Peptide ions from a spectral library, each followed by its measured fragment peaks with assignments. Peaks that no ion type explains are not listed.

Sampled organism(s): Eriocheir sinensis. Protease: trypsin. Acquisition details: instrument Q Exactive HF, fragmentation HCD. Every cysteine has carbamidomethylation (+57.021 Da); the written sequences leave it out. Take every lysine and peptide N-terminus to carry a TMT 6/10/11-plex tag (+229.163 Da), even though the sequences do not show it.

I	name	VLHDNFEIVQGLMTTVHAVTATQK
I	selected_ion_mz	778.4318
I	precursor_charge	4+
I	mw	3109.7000
MZ	rel. int.	ion
542.785	100	b7(2+)
404.729	40	b5(2+)
599.326	38	b8(2+)
478.264	28	b6(2+)
947.573	19	y7
876.535	18	y6
843.974	15	y14(2+)
110.072	14	imm. H
605.381	13	y3
347.707	12	b4(2+)
957.537	12	y16(2+)
899.492	11	y15-NH3(2+)
376.275	11	y1
534.271	11	b7-NH3(2+)
741.401	9	b11(2+)
676.419	9	y4
442.323	8	b2
648.860	8	b9(2+)
230.170	8	intact tag
504.334	8	y2
758.919	6	y12(2+)
694.409	6	b4
579.382	6	b3
1197.646	5	b8
898.998	5	y15-H2O(2+)
329.238	5	b1
1014.078	4	y17(2+)
228.134	4	internal-VQ
908.004	4	y15(2+)
209.103	4	internal-HA
120.081	4	imm. F
533.779	4	b7-H2O(2+)
712.889	4	b10(2+)
299.172	4	internal-QGL
590.815	4	b8-NH3(2+)
1183.696	3	y9
808.451	3	b5
590.322	3	b8-H2O(2+)
308.171	3	internal-VHA
1284.741	3	y10
1385.794	3	y11
290.194	3	b3(2+)
1296.711	3	b9
798.445	2	b12(2+)+i
797.943	2	b12(2+)
815.464	1	y13(2+)
277.118	1	internal-FE
469.259	1	b6-H2O(2+)
104.053	1	imm. M
391.162	1	internal-NFE
642.878	1	y10(2+)
285.156	1	internal-VQG
186.087	1	internal-QG
101.071	1	imm. Q
396.217	1	b5-NH3(2+)
955.520	1	b6
732.395	1	b11-H2O(2+)
693.400	1	y11(2+)
533.816	1	y8-H2O(2+)
END
Probability: 99%

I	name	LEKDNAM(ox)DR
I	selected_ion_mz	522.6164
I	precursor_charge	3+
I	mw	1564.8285
MZ	rel. int.	ion
501.284	100	precursor-CH4SO(3+)
175.119	18	y1
472.794	13	b4(2+)
230.170	9	intact tag
529.815	5	b5(2+)
558.262	4	y5-CH4SO
565.334	4	b6(2+)
472.296	3	b2
158.092	3	y1-NH3
112.087	3	imm. R-NH3
273.119	2	y2-NH3
290.146	2	y2
516.614	2	precursor-H2O(3+)
696.862	2	b8(2+)+i
696.362	2	b8(2+)
343.254	2	b1
415.282	1	b3(2+)
622.261	1	y5
315.260	1	a1
END
Probability: 99%

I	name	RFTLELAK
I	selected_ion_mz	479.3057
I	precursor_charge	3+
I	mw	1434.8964
MZ	rel. int.	ion
447.312	100	y2
376.275	91	y1
438.760	64	b5(2+)
230.170	49	intact tag
560.396	46	y3
617.359	28	b3-NH3
102.055	23	imm. E
859.486	21	b5-NH3
120.081	20	imm. F
689.438	20	y4
495.302	18	b6(2+)
730.444	18	b4-NH3
876.512	17	b5
473.302	17	precursor-H2O(3+)
193.639	12	b1(2+)
530.820	12	b7(2+)
365.238	10	b4-H2O(2+)
317.697	9	b3(2+)
516.313	9	b2-NH3
374.239	7	b4(2+)
671.430	7	y4-H2O
215.139	7	internal-TL
802.520	6	y5
1060.636	5	b7
308.693	5	b3-H2O(2+)
848.519	5	a5
989.597	5	b6
243.134	4	internal-LE
197.128	4	internal-TL-H2O
747.470	4	b4
309.181	4	b3-NH3(2+)
386.273	4	b1
1032.639	4	a7
267.174	4	b2(2+)
224.160	3	y2(2+)
719.477	3	a4
280.701	3	y3(2+)
359.249	3	y1-NH3
END
Probability: 99%

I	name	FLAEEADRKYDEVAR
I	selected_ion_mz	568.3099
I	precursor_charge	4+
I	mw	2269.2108
MZ	rel. int.	ion
175.119	100	y1
422.576	95	y8(3+)
230.170	90	intact tag
561.358	77	b3
599.657	71	b11(3+)
474.267	68	y4
120.081	68	imm. F
527.612	67	y11(3+)
102.055	65	imm. E
690.402	55	b4
642.670	52	b12(3+)
484.598	52	y10(3+)
490.322	43	b2
699.371	37	b14(3+)
377.238	27	b1
819.444	27	b5
158.092	27	y1-NH3
675.696	22	b13(3+)
1005.504	20	b7
555.311	19	y7(2+)
136.076	18	imm. Y
682.360	18	y9-NH3(2+)
112.087	18	imm. R-NH3
345.224	18	y3
589.294	17	y5
631.998	16	y14(3+)
564.057	14	precursor-NH3(4+)
717.877	13	y10-NH3(2+)
633.356	12	y8(2+)
229.129	12	y2-NH3
782.398	11	y11-NH3(2+)
624.847	11	y8-NH3(2+)
947.491	11	y14(2+)
563.803	10	precursor-H2O(4+)
349.243	9	a1
246.156	6	y2
456.256	6	y4-H2O
846.922	6	y12-NH3(2+)
752.352	5	y6
662.404	5	a4
END
Probability: 99%